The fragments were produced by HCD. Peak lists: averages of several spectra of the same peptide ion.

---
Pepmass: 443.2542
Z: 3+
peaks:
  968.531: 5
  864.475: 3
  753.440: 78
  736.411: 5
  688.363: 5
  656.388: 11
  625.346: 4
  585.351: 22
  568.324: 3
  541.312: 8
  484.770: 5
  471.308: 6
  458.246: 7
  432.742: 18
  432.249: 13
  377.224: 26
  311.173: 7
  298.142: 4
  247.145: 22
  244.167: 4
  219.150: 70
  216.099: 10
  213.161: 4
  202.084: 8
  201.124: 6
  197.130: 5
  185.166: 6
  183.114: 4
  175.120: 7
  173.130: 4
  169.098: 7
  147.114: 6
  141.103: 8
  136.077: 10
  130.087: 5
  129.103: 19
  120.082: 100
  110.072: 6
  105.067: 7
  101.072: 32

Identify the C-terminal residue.
Lysine, i.e. K.

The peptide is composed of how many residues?
It contains 12 residues.

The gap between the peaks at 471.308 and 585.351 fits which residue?
The gap amounts to 114.043; the matching residue is asparagine (N) at residue mass 114.043.

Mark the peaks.
F immonium: 120.082
y7: 753.440
a2: 219.150
Q immonium: 101.072
y7 2+: 377.224
b2: 247.145
y5: 585.351
y1-H2O: 129.103
y8-NH3 2+: 432.742
y6: 656.388
int SQ: 216.099
y10 2+: 541.312
int PA-CO: 141.103
int PA: 169.098
int VL-CO: 185.166
y1: 147.114
int LS: 201.124
y4: 471.308
y1-NH3: 130.087
y9: 968.531
y7-NH3: 736.411
y9 2+: 484.770
int VL: 213.161
int LS-CO: 173.130
y2: 244.167
int LS-H2O: 183.114
y5-NH3: 568.324
y8-NH3: 864.475

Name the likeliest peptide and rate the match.
FVLSQPANARPK
Assignment confidence: 99%
Lower-ranked matches: n/a